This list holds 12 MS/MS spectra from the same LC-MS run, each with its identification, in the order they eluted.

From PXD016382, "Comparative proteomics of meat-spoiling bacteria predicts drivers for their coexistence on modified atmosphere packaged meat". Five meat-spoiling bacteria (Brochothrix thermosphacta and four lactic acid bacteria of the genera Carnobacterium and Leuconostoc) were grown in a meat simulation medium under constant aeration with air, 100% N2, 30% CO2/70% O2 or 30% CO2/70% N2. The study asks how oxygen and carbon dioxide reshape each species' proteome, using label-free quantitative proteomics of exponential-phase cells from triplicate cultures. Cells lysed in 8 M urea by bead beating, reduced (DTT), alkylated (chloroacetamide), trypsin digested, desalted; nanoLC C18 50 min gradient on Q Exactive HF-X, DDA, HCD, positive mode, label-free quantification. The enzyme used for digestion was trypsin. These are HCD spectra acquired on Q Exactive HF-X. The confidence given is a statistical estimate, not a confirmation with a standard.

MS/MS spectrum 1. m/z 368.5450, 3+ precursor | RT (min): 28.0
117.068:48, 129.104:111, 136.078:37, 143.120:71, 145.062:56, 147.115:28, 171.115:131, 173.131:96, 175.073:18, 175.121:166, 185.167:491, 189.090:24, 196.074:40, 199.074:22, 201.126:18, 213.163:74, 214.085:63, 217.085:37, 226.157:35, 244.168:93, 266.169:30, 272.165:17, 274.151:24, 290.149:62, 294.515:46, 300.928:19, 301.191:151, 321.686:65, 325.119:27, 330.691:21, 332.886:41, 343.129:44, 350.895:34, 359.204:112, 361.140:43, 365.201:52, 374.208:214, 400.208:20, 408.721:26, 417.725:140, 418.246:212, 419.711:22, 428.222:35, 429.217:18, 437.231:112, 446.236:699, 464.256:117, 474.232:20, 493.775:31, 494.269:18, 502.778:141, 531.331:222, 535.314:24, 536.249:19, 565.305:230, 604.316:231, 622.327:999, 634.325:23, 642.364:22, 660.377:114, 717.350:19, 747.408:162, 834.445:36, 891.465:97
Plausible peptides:
* VIGSSEIKDR	confident
Backbone bonds with an ion: 9 of 9
Fragment assignments: y(1)+ 175.121; y(2)+ 290.149; y(3)+ 418.246; y(4)+ 531.331; y(4)++ 266.169; y(5)+ 660.377; y(5)++ 330.691; y(6)+ 747.408; y(6)++ 374.208; y(7)+ 834.445; y(7)++ 417.725; y(8)+ 891.465; y(8)++ 446.236; y(9)++ 502.778; b(2)+ 213.163; y(5)-H2O+ 642.364; y(5)-H2O++ 321.686; y(6)-H2O++ 365.201; y(7)-H2O++ 408.721; y(8)-H2O++ 437.231; y(9)-H2O++ 493.775; y(9)-NH3++ 494.269; a(2)+ 185.167; int. GS-CO 117.068; int. IG-CO 143.120; int. GS 145.062; int. IG 171.115; int. SS 175.073; int. SE-CO 189.090; int. SE-H2O 199.074; int. SE 217.085; int. GSSE 361.140

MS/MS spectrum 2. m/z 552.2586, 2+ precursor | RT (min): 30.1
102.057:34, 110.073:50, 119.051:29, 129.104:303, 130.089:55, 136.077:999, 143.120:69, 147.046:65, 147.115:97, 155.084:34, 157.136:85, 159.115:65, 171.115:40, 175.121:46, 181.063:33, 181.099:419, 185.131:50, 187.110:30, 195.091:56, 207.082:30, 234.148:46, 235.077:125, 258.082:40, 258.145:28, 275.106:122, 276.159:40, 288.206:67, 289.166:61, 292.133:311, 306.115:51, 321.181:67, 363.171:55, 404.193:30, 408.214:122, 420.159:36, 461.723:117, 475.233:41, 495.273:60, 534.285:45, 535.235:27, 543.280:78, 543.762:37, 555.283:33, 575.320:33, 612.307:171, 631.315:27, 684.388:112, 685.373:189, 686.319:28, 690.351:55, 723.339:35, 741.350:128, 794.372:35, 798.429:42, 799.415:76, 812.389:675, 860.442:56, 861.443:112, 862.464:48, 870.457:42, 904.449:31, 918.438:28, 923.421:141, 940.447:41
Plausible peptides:
* YQAEGFSSSK	confident
Backbone bonds with an ion: 9 of 9
Fragment assignments: y(1)+ 147.115; y(2)+ 234.148; y(3)+ 321.181; y(4)+ 408.214; y(5)+ 555.283; y(6)+ 612.307; y(7)+ 741.350; y(8)+ 812.389; y(9)+ 940.447; b(2)+ 292.133; b(3)+ 363.171; y(1)-H2O+ 129.104; y(1)-NH3+ 130.089; y(7)-H2O+ 723.339; y(8)-H2O+ 794.372; y(9)-NH3+ 923.421; y(9)-H2O++ 461.723; b(2)-NH3+ 275.106; imm. E 102.057; imm. Y 136.077
Another precursor seems to contribute: M[+15.9949]SANPIANGGR, charge 2, m/z 552.27; its peaks: y(1)+ 175.121; b(2)+ 235.077; y(3)+ 289.166; b(3)+ 306.115; b(4)+ 420.159; y(7)+ 684.388; y(8)+ 798.429

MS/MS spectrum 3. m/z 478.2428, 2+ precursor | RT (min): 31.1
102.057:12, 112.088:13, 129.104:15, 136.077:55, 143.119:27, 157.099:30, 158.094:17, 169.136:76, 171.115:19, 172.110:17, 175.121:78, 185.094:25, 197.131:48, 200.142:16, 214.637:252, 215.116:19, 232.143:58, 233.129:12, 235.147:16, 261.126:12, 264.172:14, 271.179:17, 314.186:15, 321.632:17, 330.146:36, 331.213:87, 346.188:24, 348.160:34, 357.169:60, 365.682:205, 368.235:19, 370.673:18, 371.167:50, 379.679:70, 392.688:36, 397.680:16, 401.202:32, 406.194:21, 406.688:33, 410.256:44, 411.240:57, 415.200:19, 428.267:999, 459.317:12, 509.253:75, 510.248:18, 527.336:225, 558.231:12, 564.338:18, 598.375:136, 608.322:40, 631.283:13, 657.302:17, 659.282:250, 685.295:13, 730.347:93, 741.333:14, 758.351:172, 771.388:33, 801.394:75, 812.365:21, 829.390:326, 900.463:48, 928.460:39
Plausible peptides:
* SPYVYGGGR	fairly confident
Backbone bonds with an ion: 6 of 8
Fragment assignments: y(1)+ 175.121; y(2)+ 232.143; y(4)+ 346.188; y(5)+ 509.253; y(6)+ 608.322; y(7)+ 771.388; b(2)+ 185.094; b(3)+ 348.160; y(1)-NH3+ 158.094; y(2)-NH3+ 215.116; b(3)-H2O+ 330.146; a(2)+ 157.099; imm. R-NH3 112.088; imm. Y 136.077

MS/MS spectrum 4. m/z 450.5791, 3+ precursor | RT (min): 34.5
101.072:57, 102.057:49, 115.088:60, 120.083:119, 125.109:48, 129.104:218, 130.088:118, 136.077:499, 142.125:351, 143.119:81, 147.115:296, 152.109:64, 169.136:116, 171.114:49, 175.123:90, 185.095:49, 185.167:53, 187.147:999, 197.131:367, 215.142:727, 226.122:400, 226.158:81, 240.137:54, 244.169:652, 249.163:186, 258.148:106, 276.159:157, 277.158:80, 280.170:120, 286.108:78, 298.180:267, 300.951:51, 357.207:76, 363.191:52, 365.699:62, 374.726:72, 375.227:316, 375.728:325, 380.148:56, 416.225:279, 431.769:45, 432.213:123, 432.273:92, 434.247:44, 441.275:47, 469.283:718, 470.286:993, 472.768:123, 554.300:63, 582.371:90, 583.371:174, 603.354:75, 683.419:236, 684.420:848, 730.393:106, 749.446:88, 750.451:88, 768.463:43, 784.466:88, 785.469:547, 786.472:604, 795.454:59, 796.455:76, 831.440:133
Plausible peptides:
* EIYLTGDRPTGK	fairly confident
Backbone bonds with an ion: 5 of 11
Fragment assignments: y(1)+ 147.115; y(7)+ 730.393; y(7)++ 365.699; y(8)+ 831.440; y(8)++ 416.225; y(9)++ 472.768; y(10)++ 554.300; y(1)-H2O+ 129.104; y(1)-NH3+ 130.088; a(1)+ 102.057; a(2)+ 215.142; imm. Y 136.077
Another precursor seems to contribute: ITTLPQPK, charge 2, m/z 449.28; its peaks: y(2)+ 244.169; y(4)+ 469.283; y(5)+ 582.371; y(6)+ 683.419; y(7)+ 784.466

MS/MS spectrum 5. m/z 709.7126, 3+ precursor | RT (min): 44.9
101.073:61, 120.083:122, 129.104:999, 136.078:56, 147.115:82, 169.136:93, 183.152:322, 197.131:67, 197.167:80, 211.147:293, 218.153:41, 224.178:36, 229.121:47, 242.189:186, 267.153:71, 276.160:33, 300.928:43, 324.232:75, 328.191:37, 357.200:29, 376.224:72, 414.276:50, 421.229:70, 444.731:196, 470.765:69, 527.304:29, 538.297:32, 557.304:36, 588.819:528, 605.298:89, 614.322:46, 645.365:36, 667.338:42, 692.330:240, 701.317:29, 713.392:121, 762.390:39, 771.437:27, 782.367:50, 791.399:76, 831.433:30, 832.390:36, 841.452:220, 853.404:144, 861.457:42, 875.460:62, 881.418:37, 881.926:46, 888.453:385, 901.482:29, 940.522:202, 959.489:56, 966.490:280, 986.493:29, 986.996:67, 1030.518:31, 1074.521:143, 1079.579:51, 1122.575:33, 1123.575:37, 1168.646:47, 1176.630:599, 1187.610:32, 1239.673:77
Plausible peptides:
* KGEELGVQVIDAPVSGGDTGAK	confident
Backbone bonds with an ion: 14 of 21
Fragment assignments: y(1)+ 147.115; y(2)+ 218.153; y(4)+ 376.224; y(7)+ 605.298; y(8)+ 692.330; y(9)+ 791.399; y(10)+ 888.453; y(10)++ 444.731; y(11)+ 959.489; y(12)+ 1074.521; y(13)+ 1187.610; b(5)+ 557.304; b(6)+ 614.322; b(7)+ 713.392; b(7)++ 357.200; b(8)+ 841.452; b(8)++ 421.229; b(9)+ 940.522; b(9)++ 470.765; b(10)++ 527.304; b(11)+ 1168.646; b(12)+ 1239.673; y(1)-H2O+ 129.104; int. VID 328.191; imm. Q 101.073

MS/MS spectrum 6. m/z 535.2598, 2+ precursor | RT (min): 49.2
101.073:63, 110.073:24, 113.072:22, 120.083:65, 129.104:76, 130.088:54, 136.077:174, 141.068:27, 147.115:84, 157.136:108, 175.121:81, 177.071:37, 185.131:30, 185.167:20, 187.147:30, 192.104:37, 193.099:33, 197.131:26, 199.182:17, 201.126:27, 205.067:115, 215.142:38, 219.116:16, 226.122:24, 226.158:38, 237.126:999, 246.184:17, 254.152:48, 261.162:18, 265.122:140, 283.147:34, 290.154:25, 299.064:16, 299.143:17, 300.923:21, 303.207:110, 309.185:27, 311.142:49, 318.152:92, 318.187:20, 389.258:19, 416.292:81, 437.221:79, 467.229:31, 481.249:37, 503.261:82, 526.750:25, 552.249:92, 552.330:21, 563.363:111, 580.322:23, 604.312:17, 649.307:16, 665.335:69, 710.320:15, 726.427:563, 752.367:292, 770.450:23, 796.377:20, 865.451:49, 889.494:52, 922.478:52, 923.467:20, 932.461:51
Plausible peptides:
* M[+15.9949]GLSLDFDR	confident
Backbone bonds with an ion: 7 of 8
Fragment assignments: y(1)+ 175.121; y(3)+ 437.221; y(4)+ 552.249; y(5)+ 665.335; y(6)+ 752.367; y(7)+ 865.451; y(8)+ 922.478; b(2)+ 205.067; b(3)+ 318.152; b(2)-CH4SO+ 141.068; b(3)-CH4SO+ 254.152; a(2)+ 177.071; a(3)+ 290.154; precursor-CH4SO++ 503.261; precursor-NH3++ 526.750; imm. F 120.083

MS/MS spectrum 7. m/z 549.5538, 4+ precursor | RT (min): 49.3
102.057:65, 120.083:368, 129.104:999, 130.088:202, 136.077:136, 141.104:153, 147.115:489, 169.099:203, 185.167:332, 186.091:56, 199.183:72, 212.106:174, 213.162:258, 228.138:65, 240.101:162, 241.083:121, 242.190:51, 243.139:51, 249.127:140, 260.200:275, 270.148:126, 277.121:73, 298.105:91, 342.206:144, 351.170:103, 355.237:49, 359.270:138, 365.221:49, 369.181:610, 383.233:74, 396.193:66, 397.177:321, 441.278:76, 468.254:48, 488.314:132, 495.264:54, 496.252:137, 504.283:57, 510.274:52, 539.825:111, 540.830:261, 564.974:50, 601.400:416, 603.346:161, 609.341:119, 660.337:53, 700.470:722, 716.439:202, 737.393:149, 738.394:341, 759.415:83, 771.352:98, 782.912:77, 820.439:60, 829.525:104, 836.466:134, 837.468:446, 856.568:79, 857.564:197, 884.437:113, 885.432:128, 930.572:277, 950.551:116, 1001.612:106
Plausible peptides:
* FELIKPNVMIDGAHNAQGLK	fairly confident
Backbone bonds with an ion: 5 of 19
Fragment assignments: y(1)+ 147.115; y(2)+ 260.200; y(15)++ 782.912; y(16)+++ 564.974; b(2)+ 277.121; y(1)-H2O+ 129.104; y(1)-NH3+ 130.088; y(2)-H2O+ 242.190; a(2)+ 249.127; imm. E 102.057; imm. F 120.083

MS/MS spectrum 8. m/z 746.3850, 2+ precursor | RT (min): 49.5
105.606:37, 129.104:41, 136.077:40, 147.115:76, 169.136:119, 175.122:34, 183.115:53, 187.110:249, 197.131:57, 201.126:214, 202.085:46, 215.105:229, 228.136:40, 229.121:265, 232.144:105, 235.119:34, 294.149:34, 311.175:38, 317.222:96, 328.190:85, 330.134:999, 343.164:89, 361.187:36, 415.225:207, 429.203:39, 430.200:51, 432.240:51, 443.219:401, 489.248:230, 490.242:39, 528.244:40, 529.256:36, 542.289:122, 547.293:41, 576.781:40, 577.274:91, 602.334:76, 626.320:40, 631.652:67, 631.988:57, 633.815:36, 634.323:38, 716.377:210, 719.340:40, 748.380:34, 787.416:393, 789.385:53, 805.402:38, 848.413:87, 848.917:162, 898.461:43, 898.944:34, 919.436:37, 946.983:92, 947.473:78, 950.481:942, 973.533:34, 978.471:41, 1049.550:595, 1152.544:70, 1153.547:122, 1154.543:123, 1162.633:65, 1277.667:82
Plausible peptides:
* DVDIVYANIGAEGR	confident
Backbone bonds with an ion: 11 of 13
Fragment assignments: y(1)+ 175.122; y(2)+ 232.144; y(3)+ 361.187; y(5)+ 489.248; y(6)+ 602.334; y(7)+ 716.377; y(8)+ 787.416; y(9)+ 950.481; y(10)+ 1049.550; y(11)+ 1162.633; y(12)+ 1277.667; b(2)+ 215.105; b(3)+ 330.134; b(4)+ 443.219; b(5)+ 542.289; a(2)+ 187.110; a(4)+ 415.225; int. DI-CO 201.126; int. NI 228.136; int. DI 229.121; int. VDI 328.190; imm. Y 136.077

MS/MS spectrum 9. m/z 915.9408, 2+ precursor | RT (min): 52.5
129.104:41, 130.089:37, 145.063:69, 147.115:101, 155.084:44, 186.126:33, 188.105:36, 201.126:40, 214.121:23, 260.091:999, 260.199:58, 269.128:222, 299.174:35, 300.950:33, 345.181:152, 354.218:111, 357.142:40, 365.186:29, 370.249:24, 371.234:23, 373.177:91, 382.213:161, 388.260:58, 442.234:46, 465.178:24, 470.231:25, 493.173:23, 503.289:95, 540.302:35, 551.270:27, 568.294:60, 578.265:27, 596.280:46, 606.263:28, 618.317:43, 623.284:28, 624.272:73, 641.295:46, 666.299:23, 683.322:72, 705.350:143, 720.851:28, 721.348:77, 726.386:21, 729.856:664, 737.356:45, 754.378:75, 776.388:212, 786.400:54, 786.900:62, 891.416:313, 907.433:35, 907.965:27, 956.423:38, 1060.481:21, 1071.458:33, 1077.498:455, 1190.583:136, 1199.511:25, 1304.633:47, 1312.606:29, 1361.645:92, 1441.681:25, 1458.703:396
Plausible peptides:
* SGDLPGNLWDASDDQIK	confident
Backbone bonds with an ion: 15 of 16
Fragment assignments: y(1)+ 147.115; y(2)+ 260.199; y(3)+ 388.260; y(4)+ 503.289; y(5)+ 618.317; y(6)+ 705.350; y(7)+ 776.388; y(8)+ 891.416; y(9)+ 1077.498; y(10)+ 1190.583; y(11)+ 1304.633; y(12)+ 1361.645; y(13)+ 1458.703; y(13)++ 729.856; y(14)++ 786.400; b(2)+ 145.063; b(3)+ 260.091; b(4)+ 373.177; b(5)+ 470.231; b(7)+ 641.295; b(8)+ 754.378; y(1)-H2O+ 129.104; y(1)-NH3+ 130.089; y(3)-H2O+ 370.249; y(3)-NH3+ 371.234; y(9)-NH3+ 1060.481; y(13)-NH3+ 1441.681; y(13)-H2O++ 720.851; y(13)-NH3++ 721.348; b(7)-H2O+ 623.284; b(7)-NH3+ 624.272; b(8)-NH3+ 737.356; a(4)+ 345.181; a(5)+ 442.234; a(8)+ 726.386; precursor-NH3++ 907.433; int. PG 155.084; int. PGN 269.128; int. LPGN 382.213; int. PGNLW 568.294; int. PGNLWD 683.322; y(14)++ M+1 786.900

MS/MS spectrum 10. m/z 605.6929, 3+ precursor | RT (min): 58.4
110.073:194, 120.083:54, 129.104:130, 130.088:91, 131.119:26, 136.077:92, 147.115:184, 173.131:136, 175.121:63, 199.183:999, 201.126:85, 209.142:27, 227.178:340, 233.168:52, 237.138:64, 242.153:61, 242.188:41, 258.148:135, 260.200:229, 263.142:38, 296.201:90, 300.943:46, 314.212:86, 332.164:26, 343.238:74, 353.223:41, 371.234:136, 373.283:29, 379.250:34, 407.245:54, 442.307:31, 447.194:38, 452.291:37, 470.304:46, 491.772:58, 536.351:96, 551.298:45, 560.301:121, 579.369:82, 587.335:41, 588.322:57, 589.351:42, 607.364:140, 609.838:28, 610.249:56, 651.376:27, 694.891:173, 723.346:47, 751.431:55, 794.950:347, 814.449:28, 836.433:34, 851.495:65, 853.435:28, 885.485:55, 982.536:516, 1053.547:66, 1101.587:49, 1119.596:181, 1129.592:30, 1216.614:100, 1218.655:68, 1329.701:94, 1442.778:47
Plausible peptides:
* LLSLGLVHPAYDYILK	confident
Backbone bonds with an ion: 14 of 15
Fragment assignments: y(1)+ 147.115; y(2)+ 260.200; y(3)+ 373.283; y(4)+ 536.351; y(5)+ 651.376; y(6)+ 814.449; y(7)+ 885.485; y(8)+ 982.536; y(8)++ 491.772; y(9)+ 1119.596; y(9)++ 560.301; y(10)+ 1218.655; y(10)++ 609.838; y(12)++ 694.891; y(13)++ 751.431; y(14)++ 794.950; y(15)++ 851.495; b(2)+ 227.178; b(3)+ 314.212; b(13)+ 1442.778; y(1)-H2O+ 129.104; y(1)-NH3+ 130.088; y(2)-H2O+ 242.188; y(9)-H2O+ 1101.587; y(9)-H2O++ 551.298; b(3)-H2O+ 296.201; a(2)+ 199.183; int. LS-CO 173.131; int. LS 201.126; int. VH-CO 209.142; int. VH 237.138; int. SLG 258.148; int. PAY 332.164; int. LSLG 371.234; int. GLVH 407.245; int. PAYD 447.194; int. PAYDYI 723.346; imm. H 110.073; imm. Y 136.077

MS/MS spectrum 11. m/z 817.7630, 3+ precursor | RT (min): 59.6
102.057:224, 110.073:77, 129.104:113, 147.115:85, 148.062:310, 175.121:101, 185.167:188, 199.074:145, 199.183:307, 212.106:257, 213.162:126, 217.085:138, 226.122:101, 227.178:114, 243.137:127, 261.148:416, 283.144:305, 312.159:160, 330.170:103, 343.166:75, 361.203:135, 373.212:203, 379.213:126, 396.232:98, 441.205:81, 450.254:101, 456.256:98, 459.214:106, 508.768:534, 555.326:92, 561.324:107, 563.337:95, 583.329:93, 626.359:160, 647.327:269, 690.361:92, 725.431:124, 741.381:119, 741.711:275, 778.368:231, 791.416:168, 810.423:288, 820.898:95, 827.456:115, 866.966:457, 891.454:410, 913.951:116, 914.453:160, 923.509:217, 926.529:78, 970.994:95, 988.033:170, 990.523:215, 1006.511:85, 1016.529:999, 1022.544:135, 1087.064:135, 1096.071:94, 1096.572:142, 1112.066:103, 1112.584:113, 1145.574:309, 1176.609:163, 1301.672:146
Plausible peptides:
* LQHALANTYLEHLDIIESELE	fairly confident
Backbone bonds with an ion: 9 of 20
Fragment assignments: y(1)+ 148.062; y(2)+ 261.148; b(3)+ 379.213; b(4)+ 450.254; b(5)+ 563.337; b(14)++ 810.423; b(15)++ 866.966; b(16)++ 923.509; b(17)++ 988.033; b(19)++ 1096.071; y(2)-H2O+ 243.137; y(4)-H2O+ 459.214; b(3)-H2O+ 361.203; b(18)-H2O++ 1022.544; b(19)-H2O++ 1087.064; int. IES-H2O 312.159; int. IES 330.170; imm. E 102.057; imm. H 110.073; b(19)++ M+1 1096.572
Another precursor seems to contribute: VLDGAVAVLDGAAGVEPQTETVWR, charge 3, m/z 818.44; its peaks: y(1)+ 175.121; b(2)+ 213.162; y(4)+ 561.324; b(7)+ 626.359; y(5)+ 690.361; b(8)+ 725.431; y(6)+ 791.416; y(8)+ 1016.529; y(9)+ 1145.574; y(11)+ 1301.672

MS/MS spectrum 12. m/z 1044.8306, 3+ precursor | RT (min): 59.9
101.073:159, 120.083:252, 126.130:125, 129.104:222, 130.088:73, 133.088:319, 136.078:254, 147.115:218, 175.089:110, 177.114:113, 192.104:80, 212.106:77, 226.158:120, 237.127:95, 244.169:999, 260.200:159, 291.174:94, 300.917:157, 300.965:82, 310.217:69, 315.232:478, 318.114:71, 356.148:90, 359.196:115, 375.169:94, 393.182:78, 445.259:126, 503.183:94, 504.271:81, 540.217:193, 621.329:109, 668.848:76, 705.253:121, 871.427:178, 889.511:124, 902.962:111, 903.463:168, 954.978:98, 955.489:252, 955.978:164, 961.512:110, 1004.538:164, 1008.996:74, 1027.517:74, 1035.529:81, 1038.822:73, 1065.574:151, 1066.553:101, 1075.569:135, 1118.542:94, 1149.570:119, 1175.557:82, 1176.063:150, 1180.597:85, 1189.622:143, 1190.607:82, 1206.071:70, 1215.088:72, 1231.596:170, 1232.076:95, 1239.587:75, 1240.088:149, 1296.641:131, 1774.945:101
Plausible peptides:
* [-17.0265]-QFEDWM[+15.9949]NSYKPEELFNADGSLKDELK	fairly confident
Backbone bonds with an ion: 10 of 25
Fragment assignments: y(1)+ 147.115; y(2)+ 260.200; y(4)+ 504.271; y(8)+ 889.511; y(8)++ 445.259; y(9)+ 1004.538; y(10)+ 1075.569; y(11)+ 1189.622; y(12)++ 668.848; y(16)++ 902.962; b(4)+ 503.183; y(1)-H2O+ 129.104; y(1)-NH3+ 130.088; precursor-H2O+++ 1038.822; int. PEE 356.148; imm. Q 101.073; imm. F 120.083; imm. Y 136.078; y(16)++ M+1 903.463